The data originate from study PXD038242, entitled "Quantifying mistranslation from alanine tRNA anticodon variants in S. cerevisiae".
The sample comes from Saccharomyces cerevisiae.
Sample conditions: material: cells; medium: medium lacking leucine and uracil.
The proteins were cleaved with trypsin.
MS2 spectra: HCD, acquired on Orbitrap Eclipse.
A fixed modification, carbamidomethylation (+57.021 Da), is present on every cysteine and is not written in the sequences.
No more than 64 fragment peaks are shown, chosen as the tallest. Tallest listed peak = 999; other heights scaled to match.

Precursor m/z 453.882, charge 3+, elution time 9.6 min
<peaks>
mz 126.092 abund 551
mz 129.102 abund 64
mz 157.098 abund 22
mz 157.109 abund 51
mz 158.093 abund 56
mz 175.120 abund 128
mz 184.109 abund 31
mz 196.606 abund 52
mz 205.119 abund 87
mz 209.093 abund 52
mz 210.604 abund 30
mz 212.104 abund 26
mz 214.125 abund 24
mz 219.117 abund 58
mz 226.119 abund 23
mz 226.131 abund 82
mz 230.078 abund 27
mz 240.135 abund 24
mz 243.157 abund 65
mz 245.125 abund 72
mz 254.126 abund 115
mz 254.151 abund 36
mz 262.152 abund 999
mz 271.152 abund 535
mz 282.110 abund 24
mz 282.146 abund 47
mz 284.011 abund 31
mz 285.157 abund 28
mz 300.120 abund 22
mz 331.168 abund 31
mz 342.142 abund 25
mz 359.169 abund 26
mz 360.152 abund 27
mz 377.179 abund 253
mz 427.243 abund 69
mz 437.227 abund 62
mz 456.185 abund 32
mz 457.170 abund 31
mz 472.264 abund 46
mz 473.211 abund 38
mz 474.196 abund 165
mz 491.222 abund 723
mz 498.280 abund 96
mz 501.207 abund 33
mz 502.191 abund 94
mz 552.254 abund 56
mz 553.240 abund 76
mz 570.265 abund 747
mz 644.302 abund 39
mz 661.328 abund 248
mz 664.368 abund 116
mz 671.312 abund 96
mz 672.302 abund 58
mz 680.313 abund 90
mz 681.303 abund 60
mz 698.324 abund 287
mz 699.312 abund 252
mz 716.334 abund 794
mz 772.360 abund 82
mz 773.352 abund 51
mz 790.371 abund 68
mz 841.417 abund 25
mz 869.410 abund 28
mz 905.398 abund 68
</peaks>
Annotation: 175.120 [y1], 262.152 [y2], 377.179 [y3], 491.222 [y4], 661.328 [y5], 331.168 [y5^2], 790.371 [y6], 905.398 [y7], 271.152 [b2], 570.265 [b5], 699.312 [b6], 869.410 [b7], 157.109 [y1-18], 158.093 [y1-17], 245.125 [y2-17], 359.169 [y3-18], 360.152 [y3-17], 473.211 [y4-18], 474.196 [y4-17], 644.302 [y5-17], 772.360 [y6-18], 773.352 [y6-17], 254.126 [b2-17], 437.227 [b4-18], 219.117 [b4-18^2], 552.254 [b5-18], 553.240 [b5-17], 681.303 [b6-18], 243.157 [a2], 671.312 [a6], 841.417 [a7], 184.109 [NP-28 internal], 212.104 [NP internal], 230.078 [ND internal], 282.110 [PSD-18 internal], 285.157 [K[Acetyl]N internal], 300.120 [PSD internal], 126.092 [immonium K(ac)-17]
Matches:
#1 RNPSDEK[Acetyl]NDSR - firm
PTMs: acetylation on K7 | Chemical formula: C52H86N20O23 | Theoretical neutral mass: 1358.6175 Da | Matched intensity: 72% | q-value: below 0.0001 | Observed mass: 1358.624 Da | Order not shown by the fragments: R1-N2, P3-S4